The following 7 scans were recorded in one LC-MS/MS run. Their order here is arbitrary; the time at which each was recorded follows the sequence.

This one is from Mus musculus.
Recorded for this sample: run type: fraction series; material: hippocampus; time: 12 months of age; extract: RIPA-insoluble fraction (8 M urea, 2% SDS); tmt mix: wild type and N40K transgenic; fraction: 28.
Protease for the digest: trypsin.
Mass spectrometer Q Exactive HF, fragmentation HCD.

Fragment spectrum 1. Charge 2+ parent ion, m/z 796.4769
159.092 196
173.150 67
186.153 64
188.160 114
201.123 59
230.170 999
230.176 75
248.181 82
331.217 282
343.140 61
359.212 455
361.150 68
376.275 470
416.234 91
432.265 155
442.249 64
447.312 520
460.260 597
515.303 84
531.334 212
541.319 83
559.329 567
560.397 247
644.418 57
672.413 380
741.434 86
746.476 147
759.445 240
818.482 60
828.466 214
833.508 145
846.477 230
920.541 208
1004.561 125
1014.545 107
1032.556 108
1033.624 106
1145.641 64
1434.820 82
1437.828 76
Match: (+229.16)-ETVLSSWIAK(+229.16)
Assignment confidence: firm, 99%
Runners-up: none close
Marked peaks: 159.092 = immonium W, 201.123 = internal TV, 230.170 = cleaved tag, 331.217 = a1, 343.140 = internal SSW-H2O, 359.212 = b1, 361.150 = internal SSW, 376.275 = y1, 432.265 = a2, 442.249 = b2-H2O, 447.312 = y2, 460.260 = b2, 531.334 = a3, 541.319 = b3-H2O, 559.329 = b3, 560.397 = y3, 644.418 = a4, 672.413 = b4, 741.434 = b5-H2O, 746.476 = y4, 759.445 = b5, 818.482 = a6, 828.466 = b6-H2O, 833.508 = y5, 846.477 = b6, 920.541 = y6, 1004.561 = a7, 1014.545 = b7-H2O, 1032.556 = b7, 1033.624 = y7, 1145.641 = b8
RT: 89.3 min

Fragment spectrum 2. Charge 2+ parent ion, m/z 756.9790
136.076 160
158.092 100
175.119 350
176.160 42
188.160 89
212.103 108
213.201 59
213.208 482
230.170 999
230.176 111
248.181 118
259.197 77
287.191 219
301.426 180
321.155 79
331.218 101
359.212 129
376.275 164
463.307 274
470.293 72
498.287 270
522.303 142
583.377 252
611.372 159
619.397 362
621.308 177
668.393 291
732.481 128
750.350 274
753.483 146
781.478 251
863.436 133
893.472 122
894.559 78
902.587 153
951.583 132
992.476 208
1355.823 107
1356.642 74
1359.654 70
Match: (+229.16)-GPNIGLIGVSK(+229.16)
Assignment confidence: firm, 99%
Runners-up: none close
Marked peaks: 230.170 = cleaved tag, 259.197 = a1, 287.191 = b1, 376.275 = y1, 463.307 = y2, 470.293 = a3, 498.287 = b3, 583.377 = a4, 611.372 = b4, 619.397 = y4, 668.393 = b5, 732.481 = y5, 753.483 = a6, 781.478 = b6, 894.559 = b7, 902.587 = y7, 951.583 = b8
Likely also present: (+229.16)-EFDEIELAYR (2+), giving 175.119 = y1, 522.303 = y4, 621.308 = b3, 750.350 = b4, 863.436 = b5, 893.472 = y7, 992.476 = b6
RT: 76.3 min

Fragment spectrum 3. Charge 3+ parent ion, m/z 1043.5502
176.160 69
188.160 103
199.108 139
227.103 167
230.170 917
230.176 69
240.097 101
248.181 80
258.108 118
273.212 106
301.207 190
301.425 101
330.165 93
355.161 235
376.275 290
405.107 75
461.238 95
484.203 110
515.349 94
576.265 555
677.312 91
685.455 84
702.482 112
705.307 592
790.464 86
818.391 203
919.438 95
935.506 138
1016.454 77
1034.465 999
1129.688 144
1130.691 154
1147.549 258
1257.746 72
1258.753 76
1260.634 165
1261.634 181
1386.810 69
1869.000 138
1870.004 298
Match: (+229.16)-AC(+57.02)DELTDILPEQEQQGLQEAVRK(+229.16)
Assignment confidence: firm, 99%
Runners-up: none close
Marked peaks: 199.108 = internal PE-CO, 227.103 = internal PE, 230.170 = cleaved tag, 240.097 = internal EQ-H2O, 258.108 = internal EQ, 273.212 = a1, 301.207 = b1, 330.165 = internal LTD, 355.161 = internal PEQ, 376.275 = y1, 405.107 = internal C(+57.02)DE, 461.238 = b2, 484.203 = internal PEQE, 515.349 = y2-NH3, 576.265 = b3, 677.312 = a4, 685.455 = y4-NH3, 702.482 = y4, 705.307 = b4, 818.391 = b5, 919.438 = b6, 1016.454 = b7-H2O, 1034.465 = b7, 1129.688 = y8, 1130.691 = y8 iso1, 1147.549 = b8, 1257.746 = y9, 1258.753 = y9 iso1, 1260.634 = b9, 1261.634 = b9 iso1, 1869.000 = y14, 1870.004 = y14 iso1
RT: 89.6 min

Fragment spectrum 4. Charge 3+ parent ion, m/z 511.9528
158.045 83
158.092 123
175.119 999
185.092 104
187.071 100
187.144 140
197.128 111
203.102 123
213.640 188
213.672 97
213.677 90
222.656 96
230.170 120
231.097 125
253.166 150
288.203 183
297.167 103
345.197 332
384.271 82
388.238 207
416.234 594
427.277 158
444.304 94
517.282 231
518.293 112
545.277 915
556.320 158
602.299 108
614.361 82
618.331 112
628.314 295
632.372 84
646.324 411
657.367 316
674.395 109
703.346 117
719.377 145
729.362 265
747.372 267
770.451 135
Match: (+229.16)-DAETTLTELRR
Assignment confidence: firm, 99%
Runners-up: none close
Marked peaks: 158.092 = y1-NH3, 175.119 = y1, 185.092 = internal TT-H2O, 203.102 = internal TT, 222.656 = y3(2+), 230.170 = cleaved tag, 231.097 = internal ET, 345.197 = b1, 388.238 = a2, 416.234 = b2, 427.277 = y3-NH3, 444.304 = y3, 517.282 = a3, 545.277 = b3, 556.320 = y4-NH3, 618.331 = a4, 628.314 = b4-H2O, 646.324 = b4, 657.367 = y5-NH3, 674.395 = y5, 719.377 = a5, 729.362 = b5-H2O, 747.372 = b5, 770.451 = y6-NH3
RT: 38.3 min

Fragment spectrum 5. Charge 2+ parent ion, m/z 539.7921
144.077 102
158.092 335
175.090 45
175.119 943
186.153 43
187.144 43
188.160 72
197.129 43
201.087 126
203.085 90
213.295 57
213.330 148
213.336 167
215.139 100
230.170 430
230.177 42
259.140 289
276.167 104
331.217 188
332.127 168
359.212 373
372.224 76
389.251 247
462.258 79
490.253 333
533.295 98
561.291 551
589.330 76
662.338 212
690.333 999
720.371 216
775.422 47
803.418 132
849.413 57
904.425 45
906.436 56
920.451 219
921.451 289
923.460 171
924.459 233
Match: (+229.16)-EMAELTR
Assignment confidence: firm, 99%
Runners-up: none close
Marked peaks: 158.092 = y1-NH3, 175.090 = internal MA-CO, 175.119 = y1, 187.144 = internal LT-CO, 197.129 = internal LT-H2O, 201.087 = internal AE, 203.085 = internal MA, 215.139 = internal LT, 230.170 = cleaved tag, 259.140 = y2-NH3, 276.167 = y2, 331.217 = a1, 332.127 = internal MAE, 359.212 = b1, 372.224 = y3-NH3, 389.251 = y3, 462.258 = a2, 490.253 = b2, 533.295 = a3, 561.291 = b3, 589.330 = y5, 662.338 = a4, 690.333 = b4, 720.371 = y6, 775.422 = a5, 803.418 = b5
RT: 30.2 min

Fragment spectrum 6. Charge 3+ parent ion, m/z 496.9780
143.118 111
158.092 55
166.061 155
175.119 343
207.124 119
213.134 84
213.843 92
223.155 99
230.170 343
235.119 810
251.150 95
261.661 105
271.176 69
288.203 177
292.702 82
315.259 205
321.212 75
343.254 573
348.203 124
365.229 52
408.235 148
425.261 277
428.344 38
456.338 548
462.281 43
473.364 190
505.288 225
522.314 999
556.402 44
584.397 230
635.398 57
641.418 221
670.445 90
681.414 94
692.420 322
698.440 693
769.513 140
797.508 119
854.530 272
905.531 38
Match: (+229.16)-ILQGGVGIPHIR
Assignment confidence: firm, 99%
Runners-up: none close
Marked peaks: 158.092 = y1-NH3, 175.119 = y1, 207.124 = internal PH-CO, 213.134 = y3(2+), 223.155 = internal HI-CO, 230.170 = cleaved tag, 235.119 = internal PH, 251.150 = internal HI, 261.661 = y4(2+), 271.176 = y2-NH3, 288.203 = y2, 315.259 = a1, 343.254 = b1, 348.203 = internal IPH, 408.235 = y3-NH3, 425.261 = y3, 428.344 = a2, 456.338 = b2, 505.288 = y4-NH3, 522.314 = y4, 556.402 = a3, 584.397 = b3, 635.398 = y5, 641.418 = b4, 670.445 = a5, 681.414 = b5-NH3, 692.420 = y6, 698.440 = b5, 769.513 = a6, 797.508 = b6, 854.530 = b7, 905.531 = y9
RT: 70.0 min

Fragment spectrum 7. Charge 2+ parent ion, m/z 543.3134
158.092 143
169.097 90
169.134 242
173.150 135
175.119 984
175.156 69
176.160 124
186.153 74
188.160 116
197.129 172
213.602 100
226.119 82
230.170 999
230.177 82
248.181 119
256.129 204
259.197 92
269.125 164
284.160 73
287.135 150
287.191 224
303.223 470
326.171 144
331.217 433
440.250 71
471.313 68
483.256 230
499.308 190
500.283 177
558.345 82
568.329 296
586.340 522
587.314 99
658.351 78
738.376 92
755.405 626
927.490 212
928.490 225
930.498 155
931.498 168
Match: (+229.16)-TPASPVER
Assignment confidence: firm, 99%
Runners-up: none close
Marked peaks: 158.092 = y1-NH3, 169.097 = internal PA, 169.134 = internal PV-CO, 175.119 = y1, 197.129 = internal PV, 230.170 = cleaved tag, 256.129 = internal PAS, 284.160 = internal SPV, 287.135 = y2-NH3, 303.223 = a1, 326.171 = internal PVE, 331.217 = b1, 471.313 = a3, 483.256 = y4-NH3, 499.308 = b3, 500.283 = y4, 558.345 = a4, 568.329 = b4-H2O, 586.340 = b4, 587.314 = y5, 658.351 = y6, 738.376 = y7-NH3, 755.405 = y7
RT: 20.8 min